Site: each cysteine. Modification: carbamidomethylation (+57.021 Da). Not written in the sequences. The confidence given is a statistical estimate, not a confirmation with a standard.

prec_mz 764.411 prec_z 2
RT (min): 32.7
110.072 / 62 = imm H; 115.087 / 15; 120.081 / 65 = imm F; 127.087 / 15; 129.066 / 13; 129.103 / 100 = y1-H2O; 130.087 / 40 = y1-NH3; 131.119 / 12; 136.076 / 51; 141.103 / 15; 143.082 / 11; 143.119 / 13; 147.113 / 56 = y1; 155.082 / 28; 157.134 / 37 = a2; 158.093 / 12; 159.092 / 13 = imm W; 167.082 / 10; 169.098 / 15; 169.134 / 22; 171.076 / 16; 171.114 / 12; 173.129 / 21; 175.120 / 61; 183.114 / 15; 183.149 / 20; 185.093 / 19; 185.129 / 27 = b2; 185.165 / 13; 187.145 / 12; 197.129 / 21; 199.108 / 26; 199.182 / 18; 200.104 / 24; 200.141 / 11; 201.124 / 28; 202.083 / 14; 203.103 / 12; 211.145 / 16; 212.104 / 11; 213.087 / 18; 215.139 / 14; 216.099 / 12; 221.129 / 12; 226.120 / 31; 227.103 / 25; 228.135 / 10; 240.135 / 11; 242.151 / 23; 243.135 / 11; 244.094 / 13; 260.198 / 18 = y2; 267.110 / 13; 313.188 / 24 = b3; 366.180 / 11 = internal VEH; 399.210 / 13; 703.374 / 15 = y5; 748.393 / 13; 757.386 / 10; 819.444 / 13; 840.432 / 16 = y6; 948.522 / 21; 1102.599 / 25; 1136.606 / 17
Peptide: LAQFVEHWQELK (high)
Modified residues: none
Calculated monoisotopic mass: 1526.7882 Da
Intensity explained: 35%
Backbone bonds with an ion: 6 of 11
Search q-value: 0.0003
Protein: Spectrin alpha, non-erythrocytic 1 (SPTAN1, H0VEL7)
Residues: 1771-1782
Protein's organism: Cavia porcellus
Observed mass: 1526.807 Da

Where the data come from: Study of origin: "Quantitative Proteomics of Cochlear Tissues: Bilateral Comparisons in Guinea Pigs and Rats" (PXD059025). Organisms in this study: Rattus norvegicus and Cavia porcellus. Protease: trypsin. Peptides were fragmented with HCD and the spectra were recorded on Q Exactive.